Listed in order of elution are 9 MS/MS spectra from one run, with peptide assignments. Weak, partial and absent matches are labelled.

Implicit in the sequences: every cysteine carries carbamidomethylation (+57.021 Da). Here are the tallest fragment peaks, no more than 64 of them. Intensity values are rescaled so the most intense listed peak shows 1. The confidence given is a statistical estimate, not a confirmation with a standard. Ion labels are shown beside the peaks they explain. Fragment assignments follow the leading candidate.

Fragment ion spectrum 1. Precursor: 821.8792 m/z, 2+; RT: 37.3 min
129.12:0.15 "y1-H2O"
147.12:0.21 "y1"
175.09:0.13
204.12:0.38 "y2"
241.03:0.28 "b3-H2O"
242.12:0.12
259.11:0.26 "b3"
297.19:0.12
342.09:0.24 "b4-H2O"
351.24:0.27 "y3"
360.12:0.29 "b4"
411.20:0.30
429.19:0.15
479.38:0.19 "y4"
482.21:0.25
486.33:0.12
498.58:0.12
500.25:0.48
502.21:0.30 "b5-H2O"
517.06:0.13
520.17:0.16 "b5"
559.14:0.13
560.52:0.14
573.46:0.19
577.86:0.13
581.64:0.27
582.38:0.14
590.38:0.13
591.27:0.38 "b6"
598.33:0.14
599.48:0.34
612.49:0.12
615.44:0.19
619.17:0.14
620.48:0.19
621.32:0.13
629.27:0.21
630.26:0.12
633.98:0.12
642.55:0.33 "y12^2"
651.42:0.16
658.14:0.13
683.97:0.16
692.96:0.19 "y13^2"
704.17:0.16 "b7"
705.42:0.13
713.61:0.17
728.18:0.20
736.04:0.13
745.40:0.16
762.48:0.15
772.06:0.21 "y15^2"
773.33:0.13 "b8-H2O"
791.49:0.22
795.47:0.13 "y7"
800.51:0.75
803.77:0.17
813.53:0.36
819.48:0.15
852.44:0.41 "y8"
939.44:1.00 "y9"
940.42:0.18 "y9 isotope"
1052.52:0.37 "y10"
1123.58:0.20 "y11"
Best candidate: [Carbamyl]-GSATCALSGSNDKFGK (0.80)

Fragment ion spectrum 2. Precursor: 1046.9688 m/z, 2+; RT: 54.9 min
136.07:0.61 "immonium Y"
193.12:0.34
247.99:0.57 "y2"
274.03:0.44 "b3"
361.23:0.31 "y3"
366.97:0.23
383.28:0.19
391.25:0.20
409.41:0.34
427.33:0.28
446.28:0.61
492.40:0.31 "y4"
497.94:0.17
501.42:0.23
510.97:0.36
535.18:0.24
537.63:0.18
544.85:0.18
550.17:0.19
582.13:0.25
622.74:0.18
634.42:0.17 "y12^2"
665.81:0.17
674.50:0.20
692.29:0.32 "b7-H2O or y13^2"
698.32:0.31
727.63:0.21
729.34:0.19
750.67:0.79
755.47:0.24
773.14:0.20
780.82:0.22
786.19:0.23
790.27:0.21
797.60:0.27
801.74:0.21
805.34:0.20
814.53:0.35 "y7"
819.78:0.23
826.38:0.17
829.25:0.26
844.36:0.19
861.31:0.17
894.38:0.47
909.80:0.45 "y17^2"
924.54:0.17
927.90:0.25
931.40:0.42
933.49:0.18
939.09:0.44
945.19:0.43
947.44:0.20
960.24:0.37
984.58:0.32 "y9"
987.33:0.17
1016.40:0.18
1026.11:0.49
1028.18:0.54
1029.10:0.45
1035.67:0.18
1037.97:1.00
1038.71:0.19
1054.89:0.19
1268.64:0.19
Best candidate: ESGYGSEDGPEGIANHMITK as its M+1 isotope (0.75)

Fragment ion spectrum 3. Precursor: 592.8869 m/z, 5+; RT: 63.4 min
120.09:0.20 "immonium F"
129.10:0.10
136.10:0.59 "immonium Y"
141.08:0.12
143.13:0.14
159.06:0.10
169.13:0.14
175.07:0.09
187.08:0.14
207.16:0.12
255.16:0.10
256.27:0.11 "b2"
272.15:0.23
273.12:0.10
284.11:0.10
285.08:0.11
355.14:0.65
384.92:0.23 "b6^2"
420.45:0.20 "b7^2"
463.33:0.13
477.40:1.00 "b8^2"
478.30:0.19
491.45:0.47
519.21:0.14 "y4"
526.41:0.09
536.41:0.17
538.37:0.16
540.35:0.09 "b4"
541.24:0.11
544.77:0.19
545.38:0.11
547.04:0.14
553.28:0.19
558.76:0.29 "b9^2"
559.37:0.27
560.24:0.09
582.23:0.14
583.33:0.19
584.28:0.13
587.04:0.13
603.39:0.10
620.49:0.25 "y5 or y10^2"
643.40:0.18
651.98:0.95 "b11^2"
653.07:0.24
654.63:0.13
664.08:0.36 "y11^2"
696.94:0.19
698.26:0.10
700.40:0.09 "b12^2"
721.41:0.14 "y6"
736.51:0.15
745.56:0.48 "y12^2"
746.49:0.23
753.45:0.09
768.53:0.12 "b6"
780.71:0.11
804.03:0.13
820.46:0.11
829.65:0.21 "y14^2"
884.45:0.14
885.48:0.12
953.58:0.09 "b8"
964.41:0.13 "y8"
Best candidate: VRFHLDANYADPAYSFQNETTRTDK as its M+1 isotope (0.99)

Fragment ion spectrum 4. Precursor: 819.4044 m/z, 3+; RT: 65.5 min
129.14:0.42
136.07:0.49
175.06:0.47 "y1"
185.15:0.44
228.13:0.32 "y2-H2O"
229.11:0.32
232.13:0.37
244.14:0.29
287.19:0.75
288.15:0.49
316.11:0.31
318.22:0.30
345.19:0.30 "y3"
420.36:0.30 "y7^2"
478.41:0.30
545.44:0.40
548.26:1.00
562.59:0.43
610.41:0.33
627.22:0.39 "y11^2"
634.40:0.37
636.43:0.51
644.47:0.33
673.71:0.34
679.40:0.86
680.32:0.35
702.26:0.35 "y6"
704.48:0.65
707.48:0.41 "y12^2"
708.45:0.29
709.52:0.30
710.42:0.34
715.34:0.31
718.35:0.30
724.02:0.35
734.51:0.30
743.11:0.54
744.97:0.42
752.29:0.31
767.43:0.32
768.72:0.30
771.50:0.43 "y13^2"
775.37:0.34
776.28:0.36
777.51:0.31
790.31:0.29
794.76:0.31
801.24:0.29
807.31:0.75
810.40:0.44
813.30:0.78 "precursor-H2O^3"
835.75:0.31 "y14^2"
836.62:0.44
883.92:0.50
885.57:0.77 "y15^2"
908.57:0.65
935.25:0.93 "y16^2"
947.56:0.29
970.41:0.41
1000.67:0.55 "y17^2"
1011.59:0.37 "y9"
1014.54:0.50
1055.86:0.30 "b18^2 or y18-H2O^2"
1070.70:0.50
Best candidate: LDVQMVVEKCEIGDHEVEVAR as its M+1 isotope (0.99)

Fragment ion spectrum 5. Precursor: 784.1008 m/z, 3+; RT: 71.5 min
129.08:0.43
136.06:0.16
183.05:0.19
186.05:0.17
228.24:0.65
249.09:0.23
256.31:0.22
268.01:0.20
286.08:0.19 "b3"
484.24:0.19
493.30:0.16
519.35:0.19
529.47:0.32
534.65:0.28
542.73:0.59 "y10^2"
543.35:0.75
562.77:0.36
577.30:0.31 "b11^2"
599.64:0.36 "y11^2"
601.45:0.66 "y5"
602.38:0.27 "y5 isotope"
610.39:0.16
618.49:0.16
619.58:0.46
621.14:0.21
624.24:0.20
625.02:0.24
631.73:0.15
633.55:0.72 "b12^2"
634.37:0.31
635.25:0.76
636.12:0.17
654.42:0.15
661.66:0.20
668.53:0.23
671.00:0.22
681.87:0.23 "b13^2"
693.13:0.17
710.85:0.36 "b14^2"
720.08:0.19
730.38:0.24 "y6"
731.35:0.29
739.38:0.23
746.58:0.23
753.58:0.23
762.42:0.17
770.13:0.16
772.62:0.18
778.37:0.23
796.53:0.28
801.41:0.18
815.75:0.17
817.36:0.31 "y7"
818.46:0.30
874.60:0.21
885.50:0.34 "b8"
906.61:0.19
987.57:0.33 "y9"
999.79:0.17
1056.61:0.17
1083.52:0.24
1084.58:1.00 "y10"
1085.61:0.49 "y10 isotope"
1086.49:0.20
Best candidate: LGDLSRKDPIGLPGLSEPETVR as its M+1 isotope (0.90)

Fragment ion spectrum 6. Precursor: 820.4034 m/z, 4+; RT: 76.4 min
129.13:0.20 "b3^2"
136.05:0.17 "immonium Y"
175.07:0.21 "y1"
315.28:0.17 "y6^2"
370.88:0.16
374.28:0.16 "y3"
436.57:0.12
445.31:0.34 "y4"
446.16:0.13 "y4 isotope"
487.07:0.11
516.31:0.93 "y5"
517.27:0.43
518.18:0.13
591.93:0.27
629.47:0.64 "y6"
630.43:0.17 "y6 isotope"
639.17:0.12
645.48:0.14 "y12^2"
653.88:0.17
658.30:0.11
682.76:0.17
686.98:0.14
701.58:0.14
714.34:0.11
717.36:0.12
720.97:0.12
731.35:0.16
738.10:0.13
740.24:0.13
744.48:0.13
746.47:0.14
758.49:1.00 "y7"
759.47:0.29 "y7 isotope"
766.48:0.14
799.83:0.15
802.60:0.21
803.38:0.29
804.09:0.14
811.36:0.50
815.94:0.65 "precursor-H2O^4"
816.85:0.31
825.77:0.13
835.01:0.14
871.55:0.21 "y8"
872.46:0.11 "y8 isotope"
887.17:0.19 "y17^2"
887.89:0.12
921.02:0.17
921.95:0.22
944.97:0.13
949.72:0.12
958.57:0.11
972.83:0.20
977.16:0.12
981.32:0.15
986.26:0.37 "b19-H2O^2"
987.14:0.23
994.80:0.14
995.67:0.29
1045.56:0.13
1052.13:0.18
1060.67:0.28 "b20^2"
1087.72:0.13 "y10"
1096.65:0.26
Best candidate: KAGMEPSDIDYINAHGTSTMADTIELAAAKR as its M+1 isotope (0.98)

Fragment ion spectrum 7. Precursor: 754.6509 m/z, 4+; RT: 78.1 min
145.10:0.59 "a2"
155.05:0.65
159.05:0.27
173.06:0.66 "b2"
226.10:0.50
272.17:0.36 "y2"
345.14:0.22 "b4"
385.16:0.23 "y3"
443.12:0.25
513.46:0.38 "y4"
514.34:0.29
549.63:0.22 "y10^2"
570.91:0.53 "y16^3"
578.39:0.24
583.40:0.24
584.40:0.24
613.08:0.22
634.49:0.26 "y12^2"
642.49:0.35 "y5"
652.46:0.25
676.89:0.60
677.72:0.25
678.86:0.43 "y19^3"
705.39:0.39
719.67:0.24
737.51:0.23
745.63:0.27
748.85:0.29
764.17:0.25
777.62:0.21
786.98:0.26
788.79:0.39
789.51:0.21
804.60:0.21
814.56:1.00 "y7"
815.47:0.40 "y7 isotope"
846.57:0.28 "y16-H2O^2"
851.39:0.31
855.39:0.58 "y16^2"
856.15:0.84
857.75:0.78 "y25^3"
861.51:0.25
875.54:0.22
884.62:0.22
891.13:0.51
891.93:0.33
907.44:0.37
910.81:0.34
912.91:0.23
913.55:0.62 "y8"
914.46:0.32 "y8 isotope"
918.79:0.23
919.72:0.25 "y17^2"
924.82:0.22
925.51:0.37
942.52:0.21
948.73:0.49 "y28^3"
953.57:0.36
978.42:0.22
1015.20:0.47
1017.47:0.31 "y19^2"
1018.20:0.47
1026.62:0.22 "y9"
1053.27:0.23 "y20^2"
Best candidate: ATATTGTGIHAPVQPSEELGAIVGN[Deamidated]EKLPR (0.95)

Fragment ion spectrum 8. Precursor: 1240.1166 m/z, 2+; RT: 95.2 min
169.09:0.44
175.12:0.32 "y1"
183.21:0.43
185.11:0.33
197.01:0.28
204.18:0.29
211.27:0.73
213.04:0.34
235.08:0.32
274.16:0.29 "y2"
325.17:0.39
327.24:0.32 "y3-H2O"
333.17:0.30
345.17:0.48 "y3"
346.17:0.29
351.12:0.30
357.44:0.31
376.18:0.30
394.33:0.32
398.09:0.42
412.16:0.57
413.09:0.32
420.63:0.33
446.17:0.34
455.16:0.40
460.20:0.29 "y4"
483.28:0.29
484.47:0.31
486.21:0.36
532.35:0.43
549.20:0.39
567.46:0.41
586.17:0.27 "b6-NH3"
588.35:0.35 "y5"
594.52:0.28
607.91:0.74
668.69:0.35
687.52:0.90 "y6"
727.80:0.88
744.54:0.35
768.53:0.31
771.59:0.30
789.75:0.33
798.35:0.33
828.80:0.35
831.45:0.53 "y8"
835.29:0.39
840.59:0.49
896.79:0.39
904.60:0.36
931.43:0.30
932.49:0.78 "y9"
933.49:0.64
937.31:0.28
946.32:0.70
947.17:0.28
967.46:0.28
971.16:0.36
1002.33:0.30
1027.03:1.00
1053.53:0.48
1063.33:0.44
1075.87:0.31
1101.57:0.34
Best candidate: INSSNSWGTSITQAVTGSVQDAVR as its M+1 isotope (0.90)

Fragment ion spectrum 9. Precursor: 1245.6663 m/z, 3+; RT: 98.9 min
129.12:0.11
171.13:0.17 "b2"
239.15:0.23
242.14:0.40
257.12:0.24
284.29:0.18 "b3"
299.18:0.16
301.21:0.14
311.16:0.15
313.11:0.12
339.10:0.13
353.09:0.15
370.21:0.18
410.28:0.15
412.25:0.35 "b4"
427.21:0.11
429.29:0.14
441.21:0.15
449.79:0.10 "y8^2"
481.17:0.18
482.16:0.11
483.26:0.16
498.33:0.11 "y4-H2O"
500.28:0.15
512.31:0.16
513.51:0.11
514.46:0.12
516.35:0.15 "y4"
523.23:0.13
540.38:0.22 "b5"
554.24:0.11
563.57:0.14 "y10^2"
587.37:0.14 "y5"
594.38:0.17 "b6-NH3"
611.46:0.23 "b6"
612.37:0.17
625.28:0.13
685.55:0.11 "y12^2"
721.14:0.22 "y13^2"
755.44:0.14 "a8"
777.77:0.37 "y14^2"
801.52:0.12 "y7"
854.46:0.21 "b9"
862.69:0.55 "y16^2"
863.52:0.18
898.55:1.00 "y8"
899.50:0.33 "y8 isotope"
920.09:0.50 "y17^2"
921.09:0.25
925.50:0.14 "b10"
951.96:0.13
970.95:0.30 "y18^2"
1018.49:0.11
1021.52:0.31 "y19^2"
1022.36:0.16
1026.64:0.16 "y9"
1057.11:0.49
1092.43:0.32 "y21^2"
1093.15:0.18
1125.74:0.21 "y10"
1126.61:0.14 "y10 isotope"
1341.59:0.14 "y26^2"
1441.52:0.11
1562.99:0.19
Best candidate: VAIQQAGDAAQSIGQLAATTN[Deamidated]GILAEDVKPTIANLNR as its M+1 isotope (0.90)

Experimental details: The study covers Rhizobium sp. Leaf68 and Sphingomonas sp. Leaf257. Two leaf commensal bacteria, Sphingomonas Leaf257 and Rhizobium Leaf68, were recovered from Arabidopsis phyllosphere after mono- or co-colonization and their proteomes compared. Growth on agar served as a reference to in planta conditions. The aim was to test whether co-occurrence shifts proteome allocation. Digestion was done with trypsin. Run on Orbitrap Fusion, fragmented with HCD. The fragment scans are low resolution (about ±0.5 m/z).